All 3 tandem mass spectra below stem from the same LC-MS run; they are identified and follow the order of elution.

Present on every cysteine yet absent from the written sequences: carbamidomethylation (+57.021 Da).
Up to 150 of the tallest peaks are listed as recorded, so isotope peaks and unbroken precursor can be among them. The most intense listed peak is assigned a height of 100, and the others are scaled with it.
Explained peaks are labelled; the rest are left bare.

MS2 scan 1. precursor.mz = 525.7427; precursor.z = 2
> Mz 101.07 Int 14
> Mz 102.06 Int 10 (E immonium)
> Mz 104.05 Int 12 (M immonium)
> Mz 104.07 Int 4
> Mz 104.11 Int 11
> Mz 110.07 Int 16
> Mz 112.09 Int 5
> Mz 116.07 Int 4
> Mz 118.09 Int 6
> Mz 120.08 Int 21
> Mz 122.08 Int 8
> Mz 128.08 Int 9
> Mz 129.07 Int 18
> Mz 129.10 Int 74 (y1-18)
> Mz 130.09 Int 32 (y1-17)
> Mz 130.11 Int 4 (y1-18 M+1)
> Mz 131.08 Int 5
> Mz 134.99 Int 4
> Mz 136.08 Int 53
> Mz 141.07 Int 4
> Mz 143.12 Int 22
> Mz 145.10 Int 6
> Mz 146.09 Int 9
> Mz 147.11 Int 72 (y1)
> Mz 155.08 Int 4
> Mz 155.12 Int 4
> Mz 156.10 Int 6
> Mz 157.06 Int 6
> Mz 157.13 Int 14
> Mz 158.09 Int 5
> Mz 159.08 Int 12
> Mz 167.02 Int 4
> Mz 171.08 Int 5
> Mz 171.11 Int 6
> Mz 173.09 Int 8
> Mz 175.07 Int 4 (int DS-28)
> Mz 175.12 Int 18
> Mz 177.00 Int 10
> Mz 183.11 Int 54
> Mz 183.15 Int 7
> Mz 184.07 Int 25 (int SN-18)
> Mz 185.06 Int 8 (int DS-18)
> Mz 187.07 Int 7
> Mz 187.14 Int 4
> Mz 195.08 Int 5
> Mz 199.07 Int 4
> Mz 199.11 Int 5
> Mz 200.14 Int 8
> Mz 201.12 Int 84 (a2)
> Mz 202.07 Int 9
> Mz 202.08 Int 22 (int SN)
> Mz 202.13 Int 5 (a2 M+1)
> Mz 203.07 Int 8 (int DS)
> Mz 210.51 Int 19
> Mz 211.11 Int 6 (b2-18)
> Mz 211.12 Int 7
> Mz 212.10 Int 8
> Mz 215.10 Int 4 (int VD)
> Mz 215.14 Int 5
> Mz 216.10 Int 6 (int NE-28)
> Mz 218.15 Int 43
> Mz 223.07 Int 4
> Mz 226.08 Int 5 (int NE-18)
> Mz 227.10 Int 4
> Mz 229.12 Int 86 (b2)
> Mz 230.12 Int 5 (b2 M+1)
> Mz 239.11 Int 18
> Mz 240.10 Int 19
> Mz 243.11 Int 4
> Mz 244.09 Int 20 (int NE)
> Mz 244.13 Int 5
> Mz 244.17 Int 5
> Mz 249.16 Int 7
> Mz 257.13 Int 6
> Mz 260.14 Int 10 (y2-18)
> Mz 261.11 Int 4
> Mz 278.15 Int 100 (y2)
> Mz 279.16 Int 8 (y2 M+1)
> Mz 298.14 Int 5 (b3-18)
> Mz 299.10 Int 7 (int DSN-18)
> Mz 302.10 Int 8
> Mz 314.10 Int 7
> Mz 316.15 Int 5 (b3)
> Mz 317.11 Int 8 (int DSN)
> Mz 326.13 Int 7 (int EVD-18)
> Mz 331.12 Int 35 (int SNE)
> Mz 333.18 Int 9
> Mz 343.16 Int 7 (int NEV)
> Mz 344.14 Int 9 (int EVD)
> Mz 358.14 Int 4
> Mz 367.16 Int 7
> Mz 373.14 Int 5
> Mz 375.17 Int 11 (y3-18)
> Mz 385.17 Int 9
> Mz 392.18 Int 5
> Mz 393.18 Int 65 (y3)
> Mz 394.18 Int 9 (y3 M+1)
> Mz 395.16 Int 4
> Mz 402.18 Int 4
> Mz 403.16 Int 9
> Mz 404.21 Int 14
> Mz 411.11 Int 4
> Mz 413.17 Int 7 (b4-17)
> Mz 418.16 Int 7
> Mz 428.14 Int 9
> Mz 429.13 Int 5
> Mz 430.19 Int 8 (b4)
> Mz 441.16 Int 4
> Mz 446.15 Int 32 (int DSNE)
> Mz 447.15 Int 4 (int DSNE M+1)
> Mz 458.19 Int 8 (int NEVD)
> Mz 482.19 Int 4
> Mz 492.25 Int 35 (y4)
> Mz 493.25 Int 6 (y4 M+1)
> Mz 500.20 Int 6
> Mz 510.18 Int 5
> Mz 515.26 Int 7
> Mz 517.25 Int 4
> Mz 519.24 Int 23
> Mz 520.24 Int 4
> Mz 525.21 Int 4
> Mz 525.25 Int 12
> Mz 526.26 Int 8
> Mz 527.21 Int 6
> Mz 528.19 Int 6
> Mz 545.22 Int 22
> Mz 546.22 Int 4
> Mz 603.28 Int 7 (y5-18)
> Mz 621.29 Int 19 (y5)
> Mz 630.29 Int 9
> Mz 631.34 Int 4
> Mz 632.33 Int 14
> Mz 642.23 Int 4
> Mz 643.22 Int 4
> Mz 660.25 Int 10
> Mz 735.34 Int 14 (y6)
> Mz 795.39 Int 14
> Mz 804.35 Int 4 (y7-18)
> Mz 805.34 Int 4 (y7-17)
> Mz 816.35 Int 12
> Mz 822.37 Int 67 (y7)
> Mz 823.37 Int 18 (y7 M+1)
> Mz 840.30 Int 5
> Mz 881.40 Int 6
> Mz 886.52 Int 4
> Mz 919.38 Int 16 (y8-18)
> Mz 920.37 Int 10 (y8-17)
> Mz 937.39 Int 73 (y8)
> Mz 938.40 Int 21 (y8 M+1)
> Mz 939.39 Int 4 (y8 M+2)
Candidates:
1. IDSNEVDMK (confident)
Bond coverage: 8 of 8; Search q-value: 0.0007

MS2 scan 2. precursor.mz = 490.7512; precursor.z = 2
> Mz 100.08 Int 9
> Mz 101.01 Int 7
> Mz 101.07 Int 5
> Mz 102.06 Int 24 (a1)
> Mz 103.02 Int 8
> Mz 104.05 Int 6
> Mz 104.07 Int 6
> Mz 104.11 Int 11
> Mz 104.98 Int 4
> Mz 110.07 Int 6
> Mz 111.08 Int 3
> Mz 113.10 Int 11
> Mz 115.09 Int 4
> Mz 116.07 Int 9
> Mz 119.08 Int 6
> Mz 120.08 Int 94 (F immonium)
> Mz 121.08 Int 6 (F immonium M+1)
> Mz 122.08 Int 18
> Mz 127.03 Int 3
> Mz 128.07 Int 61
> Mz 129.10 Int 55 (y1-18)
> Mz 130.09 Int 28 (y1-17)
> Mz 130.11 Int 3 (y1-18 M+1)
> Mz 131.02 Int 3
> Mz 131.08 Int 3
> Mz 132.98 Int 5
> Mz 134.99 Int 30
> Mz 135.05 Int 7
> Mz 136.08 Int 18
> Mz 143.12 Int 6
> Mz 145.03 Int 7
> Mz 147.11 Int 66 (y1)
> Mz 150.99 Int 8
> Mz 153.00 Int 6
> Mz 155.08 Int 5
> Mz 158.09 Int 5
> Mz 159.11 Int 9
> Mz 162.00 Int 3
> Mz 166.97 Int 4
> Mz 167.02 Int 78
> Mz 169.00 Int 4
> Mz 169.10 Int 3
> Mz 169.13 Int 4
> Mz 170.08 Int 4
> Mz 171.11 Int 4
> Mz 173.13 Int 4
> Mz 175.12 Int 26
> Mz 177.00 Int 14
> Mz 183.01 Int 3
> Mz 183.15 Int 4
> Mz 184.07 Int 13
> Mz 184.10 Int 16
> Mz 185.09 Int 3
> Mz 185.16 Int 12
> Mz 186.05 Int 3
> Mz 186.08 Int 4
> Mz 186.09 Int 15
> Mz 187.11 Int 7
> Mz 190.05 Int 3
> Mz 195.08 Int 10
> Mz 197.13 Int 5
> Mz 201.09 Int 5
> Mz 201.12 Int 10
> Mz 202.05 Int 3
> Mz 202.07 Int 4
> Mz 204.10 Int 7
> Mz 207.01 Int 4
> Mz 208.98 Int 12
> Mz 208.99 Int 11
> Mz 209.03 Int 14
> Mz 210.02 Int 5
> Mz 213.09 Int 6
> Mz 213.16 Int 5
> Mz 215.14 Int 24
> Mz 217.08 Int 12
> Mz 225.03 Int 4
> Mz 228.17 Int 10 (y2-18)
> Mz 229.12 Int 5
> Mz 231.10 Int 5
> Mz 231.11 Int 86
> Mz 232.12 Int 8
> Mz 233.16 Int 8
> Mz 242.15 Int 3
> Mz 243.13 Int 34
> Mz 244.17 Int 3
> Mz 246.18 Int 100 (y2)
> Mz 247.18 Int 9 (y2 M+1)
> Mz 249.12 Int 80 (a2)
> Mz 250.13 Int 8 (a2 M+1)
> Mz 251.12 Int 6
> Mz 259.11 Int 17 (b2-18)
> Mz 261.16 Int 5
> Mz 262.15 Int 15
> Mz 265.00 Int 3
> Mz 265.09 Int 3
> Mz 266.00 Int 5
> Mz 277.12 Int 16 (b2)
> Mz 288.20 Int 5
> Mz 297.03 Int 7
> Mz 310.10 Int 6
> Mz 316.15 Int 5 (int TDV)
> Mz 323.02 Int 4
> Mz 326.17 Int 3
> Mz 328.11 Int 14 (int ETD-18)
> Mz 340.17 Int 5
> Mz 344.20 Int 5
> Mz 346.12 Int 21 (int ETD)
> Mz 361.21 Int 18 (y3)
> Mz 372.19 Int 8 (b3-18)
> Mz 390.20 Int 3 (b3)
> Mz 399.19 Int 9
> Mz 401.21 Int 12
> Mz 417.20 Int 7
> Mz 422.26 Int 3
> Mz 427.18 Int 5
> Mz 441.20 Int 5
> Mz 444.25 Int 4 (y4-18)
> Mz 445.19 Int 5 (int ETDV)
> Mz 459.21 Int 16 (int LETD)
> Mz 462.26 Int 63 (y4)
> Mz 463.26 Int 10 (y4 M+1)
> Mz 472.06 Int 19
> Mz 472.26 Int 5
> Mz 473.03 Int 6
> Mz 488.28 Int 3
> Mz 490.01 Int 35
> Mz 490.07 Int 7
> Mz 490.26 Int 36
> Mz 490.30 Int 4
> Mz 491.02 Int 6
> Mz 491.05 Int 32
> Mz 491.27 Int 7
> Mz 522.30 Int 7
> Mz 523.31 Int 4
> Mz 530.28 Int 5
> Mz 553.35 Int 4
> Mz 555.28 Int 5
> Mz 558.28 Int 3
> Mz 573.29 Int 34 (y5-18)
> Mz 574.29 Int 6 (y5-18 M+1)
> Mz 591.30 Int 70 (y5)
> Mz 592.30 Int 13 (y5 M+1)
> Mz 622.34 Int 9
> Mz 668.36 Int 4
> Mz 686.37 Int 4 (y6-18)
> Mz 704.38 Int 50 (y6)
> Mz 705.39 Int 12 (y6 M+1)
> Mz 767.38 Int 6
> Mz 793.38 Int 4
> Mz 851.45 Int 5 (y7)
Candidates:
1. EFLETDVK (confident)
Bond coverage: 7 of 7; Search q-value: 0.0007

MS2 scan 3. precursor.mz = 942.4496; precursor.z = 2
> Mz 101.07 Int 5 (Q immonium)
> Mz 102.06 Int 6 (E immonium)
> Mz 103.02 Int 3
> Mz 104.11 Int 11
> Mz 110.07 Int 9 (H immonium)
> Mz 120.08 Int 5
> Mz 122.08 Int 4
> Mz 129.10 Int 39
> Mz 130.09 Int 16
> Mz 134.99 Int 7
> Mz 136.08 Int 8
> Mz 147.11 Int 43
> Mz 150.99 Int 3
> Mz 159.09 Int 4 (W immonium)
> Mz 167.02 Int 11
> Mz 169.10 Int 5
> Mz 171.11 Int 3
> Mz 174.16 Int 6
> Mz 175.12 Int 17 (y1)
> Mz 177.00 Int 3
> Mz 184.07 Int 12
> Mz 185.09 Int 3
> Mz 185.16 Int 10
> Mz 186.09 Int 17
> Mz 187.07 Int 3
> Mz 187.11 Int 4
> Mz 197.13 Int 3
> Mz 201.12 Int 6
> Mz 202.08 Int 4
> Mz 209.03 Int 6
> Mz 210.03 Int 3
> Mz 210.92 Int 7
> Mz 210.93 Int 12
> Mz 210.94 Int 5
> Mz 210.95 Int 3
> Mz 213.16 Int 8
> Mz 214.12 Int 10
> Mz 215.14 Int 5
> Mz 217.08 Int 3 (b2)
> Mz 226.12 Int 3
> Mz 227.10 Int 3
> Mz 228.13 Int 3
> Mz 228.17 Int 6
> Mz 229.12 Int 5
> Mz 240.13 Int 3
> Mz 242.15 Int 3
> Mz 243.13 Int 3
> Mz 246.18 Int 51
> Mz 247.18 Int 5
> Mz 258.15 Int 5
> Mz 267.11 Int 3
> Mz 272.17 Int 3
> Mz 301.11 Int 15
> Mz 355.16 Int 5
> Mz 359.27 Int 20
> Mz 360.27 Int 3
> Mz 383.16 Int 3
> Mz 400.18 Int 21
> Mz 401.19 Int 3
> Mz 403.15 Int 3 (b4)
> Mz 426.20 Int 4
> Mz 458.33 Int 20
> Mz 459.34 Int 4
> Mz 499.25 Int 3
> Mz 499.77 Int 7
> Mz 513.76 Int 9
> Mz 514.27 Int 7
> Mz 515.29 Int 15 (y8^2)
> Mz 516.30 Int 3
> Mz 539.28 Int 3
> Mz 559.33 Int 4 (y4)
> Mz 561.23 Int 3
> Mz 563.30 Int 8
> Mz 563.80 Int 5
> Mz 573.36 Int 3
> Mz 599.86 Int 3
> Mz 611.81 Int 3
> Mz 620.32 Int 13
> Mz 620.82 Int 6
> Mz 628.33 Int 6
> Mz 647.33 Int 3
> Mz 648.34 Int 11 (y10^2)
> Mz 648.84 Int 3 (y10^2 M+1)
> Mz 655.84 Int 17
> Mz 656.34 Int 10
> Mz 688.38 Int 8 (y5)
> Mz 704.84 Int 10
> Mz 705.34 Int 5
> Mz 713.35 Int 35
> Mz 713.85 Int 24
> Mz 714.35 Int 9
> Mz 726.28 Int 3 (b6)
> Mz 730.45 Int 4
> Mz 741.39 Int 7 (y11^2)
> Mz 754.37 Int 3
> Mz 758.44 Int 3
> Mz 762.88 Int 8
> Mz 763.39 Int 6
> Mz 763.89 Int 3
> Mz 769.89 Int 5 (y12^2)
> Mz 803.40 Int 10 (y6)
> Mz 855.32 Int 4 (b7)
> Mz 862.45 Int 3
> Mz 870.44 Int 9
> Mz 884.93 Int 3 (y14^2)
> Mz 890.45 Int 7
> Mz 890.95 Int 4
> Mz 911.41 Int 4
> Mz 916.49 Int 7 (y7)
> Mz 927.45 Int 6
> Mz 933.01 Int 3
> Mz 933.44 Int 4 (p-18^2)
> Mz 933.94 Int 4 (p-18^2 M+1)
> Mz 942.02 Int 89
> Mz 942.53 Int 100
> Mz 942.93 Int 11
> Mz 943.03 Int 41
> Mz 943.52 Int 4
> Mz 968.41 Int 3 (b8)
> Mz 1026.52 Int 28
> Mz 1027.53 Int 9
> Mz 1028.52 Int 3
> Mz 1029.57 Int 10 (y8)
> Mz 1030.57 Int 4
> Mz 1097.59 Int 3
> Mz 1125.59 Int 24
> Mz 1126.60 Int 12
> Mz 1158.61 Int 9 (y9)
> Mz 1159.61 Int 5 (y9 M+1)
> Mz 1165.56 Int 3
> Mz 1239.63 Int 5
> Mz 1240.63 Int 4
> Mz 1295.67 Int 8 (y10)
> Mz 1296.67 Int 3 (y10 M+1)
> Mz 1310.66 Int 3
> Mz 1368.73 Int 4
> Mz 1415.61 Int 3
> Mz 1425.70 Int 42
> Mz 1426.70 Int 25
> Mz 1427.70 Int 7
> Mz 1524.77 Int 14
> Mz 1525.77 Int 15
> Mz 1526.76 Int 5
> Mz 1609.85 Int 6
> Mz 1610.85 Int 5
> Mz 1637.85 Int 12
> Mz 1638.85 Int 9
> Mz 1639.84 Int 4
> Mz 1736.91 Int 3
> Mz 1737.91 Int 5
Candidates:
1. DTEGWHELIDEQQKR (confident)
Bond coverage: 12 of 14; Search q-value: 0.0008
Probably mixed in: SGLTRPEEGVVNADVIVK (2+), giving y1 at 147.11, y2 at 246.18, b3 at 258.15, y3 at 359.27, y4 at 458.33, y5 at 573.36, y7 at 758.44, b8 at 870.44, b9 at 927.45, b10 at 1026.52, b11 at 1125.59, b13 at 1310.66, b14 at 1425.70, b15 at 1524.77, b16 at 1637.85, b17 at 1736.91

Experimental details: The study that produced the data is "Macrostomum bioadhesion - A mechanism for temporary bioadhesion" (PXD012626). The biological material was derived from Macrostomum lignano. Sample details: strain: DV1. Enzyme used for proteolysis: trypsin. The instrument was Q Exactive, and the fragmentation method was HCD.